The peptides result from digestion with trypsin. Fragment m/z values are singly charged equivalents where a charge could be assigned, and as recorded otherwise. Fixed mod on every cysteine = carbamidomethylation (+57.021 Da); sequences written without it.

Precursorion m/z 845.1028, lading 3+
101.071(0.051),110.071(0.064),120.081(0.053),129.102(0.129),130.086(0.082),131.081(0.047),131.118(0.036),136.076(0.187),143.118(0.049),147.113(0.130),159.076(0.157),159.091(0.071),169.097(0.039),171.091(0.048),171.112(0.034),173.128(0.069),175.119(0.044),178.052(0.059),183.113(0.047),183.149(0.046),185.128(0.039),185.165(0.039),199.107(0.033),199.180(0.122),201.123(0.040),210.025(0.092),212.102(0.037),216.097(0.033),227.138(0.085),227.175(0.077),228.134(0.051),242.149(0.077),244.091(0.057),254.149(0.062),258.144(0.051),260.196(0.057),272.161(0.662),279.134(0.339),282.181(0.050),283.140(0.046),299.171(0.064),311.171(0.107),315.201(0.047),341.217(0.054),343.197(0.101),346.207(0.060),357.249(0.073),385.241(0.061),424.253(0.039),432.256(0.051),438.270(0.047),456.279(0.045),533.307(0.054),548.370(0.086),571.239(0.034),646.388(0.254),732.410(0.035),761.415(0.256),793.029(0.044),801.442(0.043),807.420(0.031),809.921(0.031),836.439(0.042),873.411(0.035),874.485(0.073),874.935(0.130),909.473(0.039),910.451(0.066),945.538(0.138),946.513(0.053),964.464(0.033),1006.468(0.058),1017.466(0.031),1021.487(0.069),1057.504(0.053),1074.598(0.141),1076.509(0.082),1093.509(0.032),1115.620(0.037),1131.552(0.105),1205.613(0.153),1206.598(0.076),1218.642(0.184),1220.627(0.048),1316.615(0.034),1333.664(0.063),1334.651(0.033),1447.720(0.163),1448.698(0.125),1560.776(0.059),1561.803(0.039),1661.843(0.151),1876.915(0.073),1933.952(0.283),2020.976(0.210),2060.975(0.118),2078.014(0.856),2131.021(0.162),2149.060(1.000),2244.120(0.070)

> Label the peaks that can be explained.
147.113	y(1)
432.256	y(3)
646.388	y(5)
761.415	y(6)
874.485	y(7)
945.538	y(8)
1074.598	y(9)
1205.613	y(10)
1333.664	y(11)
1447.720	y(12)
1560.776	y(13)
1661.843	y(14)
874.935	y(15)²⁺
910.451	y(16)²⁺
1876.915	y(17)
1933.952	y(18)
2020.976	y(19)
2078.014	y(20)
2149.060	y(21)
1131.552	y(22)²⁺
159.076	b(2)
272.161	b(3)
385.241	b(4)
456.279	b(5)
129.102	y(1)-H2O
130.086	y(1)-NH3
258.144	y(2)-H2O
2060.975	y(20)-NH3
2131.021	y(21)-H2O
2244.120	y(22)-H2O
254.149	b(3)-H2O
438.270	b(5)-H2O
131.081	a(2)
357.249	a(4)
143.118	GL-CO internal
171.112	GL internal
185.128	IA internal
199.180	LI-CO internal
216.097	AGS internal
227.175	LI internal
228.134	LN internal
242.149	IAG internal
101.071	Imm-Q

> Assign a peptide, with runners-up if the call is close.
TGLIAGSGGASTLNQMEAIDTLREK (99%)